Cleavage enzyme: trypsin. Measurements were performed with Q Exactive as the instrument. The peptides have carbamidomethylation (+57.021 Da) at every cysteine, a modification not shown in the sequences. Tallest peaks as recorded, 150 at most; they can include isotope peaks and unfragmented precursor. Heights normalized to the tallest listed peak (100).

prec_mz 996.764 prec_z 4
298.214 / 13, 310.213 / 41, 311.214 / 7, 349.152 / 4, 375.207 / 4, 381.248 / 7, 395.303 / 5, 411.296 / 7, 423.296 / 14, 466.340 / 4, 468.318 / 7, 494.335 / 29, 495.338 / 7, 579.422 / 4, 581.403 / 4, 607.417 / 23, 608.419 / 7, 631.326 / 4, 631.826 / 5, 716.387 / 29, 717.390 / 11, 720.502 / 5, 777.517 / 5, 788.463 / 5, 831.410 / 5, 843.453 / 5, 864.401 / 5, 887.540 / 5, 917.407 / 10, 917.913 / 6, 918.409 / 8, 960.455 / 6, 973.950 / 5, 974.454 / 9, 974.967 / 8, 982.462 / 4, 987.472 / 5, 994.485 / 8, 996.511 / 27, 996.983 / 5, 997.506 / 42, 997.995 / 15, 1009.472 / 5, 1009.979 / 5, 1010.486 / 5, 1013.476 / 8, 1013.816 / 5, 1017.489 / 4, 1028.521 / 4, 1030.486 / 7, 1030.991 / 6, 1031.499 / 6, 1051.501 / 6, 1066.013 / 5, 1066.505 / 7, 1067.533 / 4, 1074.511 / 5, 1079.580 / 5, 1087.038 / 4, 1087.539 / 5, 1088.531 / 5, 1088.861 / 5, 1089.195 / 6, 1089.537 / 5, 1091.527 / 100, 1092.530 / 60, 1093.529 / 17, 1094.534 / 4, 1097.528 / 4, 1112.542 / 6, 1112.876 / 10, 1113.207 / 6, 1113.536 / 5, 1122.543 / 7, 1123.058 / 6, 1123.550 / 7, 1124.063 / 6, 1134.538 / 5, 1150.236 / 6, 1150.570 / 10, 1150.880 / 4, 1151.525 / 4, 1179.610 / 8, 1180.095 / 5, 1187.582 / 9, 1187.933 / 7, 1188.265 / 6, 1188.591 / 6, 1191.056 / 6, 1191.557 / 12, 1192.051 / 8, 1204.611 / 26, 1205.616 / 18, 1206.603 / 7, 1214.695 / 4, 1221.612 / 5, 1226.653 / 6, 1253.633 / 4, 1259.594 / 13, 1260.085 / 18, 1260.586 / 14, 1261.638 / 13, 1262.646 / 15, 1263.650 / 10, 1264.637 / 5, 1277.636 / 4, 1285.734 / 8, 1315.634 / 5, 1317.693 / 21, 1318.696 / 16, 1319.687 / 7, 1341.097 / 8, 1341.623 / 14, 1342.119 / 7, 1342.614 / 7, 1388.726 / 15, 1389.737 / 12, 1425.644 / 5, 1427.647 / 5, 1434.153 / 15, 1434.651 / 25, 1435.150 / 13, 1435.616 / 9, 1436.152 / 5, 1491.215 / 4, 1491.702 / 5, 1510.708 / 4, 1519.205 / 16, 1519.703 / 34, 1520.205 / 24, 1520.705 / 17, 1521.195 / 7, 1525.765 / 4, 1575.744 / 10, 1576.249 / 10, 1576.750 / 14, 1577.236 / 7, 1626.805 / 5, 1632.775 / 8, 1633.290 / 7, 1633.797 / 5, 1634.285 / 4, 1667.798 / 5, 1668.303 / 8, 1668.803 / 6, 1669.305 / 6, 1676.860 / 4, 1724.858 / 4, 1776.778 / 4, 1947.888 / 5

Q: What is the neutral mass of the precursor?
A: The expression (m/z − 1.00728) × 4 evaluates to 3983.027 Da.

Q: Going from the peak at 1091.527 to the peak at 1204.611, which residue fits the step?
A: That is a gap of 113.084, so it matches leucine or isoleucine (L/I) (residue mass 113.084).

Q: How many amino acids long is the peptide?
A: Residue count: 33.

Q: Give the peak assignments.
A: {"716.387": "y5", "831.410": "y6 +D", "994.485": "y7 +Y", "1091.527": "y8 +P", "1204.611": "y9 +L", "1317.693": "y10 +L", "1388.726": "y11 +A", "1525.765": "y12 +H", "1626.805": "y13 +T", "1191.056": "y19++", "1259.594": "y20++ +H", "1341.097": "y21++ +Y", "1434.153": "y22++ +W", "1519.205": "y24++ +GI", "1575.744": "y25++ +I", "1667.798": "y27++ +AL", "1187.582": "y29+++ +IL", "1179.610": "b20++", "1074.511": "y8-NH3", "1425.644": "y22-NH3++", "1510.708": "y24-NH3++", "1221.612": "b21-NH3++", "298.214": "internal ILA", "310.213": "internal IPV", "411.296": "internal ILAL", "423.296": "internal IPVI", "494.335": "internal PVILA", "607.417": "internal PVILAL", "311.214": "internal IPV isotope", "495.338": "internal PVILA isotope", "608.419": "internal PVILAL isotope", "717.390": "y5 isotope", "1092.530": "y8 isotope", "1093.529": "y8 2nd isotope", "1094.534": "y8 3rd isotope", "1191.557": "y19++ isotope", "1192.051": "y19++ 2nd isotope", "1205.616": "y9 isotope", "1260.085": "y20++ isotope", "1260.586": "y20++ 2nd isotope", "1318.696": "y10 isotope", "1389.737": "y11 isotope", "1434.651": "y22++ isotope", "1435.150": "y22++ 2nd isotope", "1519.703": "y24++ isotope", "1520.205": "y24++ 2nd isotope", "1520.705": "y24++ 3rd isotope", "1576.249": "y25++ isotope", "1576.750": "y25++ 2nd isotope", "1668.303": "y27++ isotope", "1668.803": "y27++ 2nd isotope", "1669.305": "y27++ 3rd isotope"}

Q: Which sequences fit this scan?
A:
#1 NIPVILALIGIWYHNFFGCETHALLPYDQYLHR (0.99)

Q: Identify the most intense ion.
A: It is y8 at m/z 1091.527: the last 8 residues (PYDQYLHR), charge 1+.

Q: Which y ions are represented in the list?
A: y5, y6, y7, y8, y9, y10, y11, y12, y13, y19, y20, y21, y22, y24, y25, y27 and y29.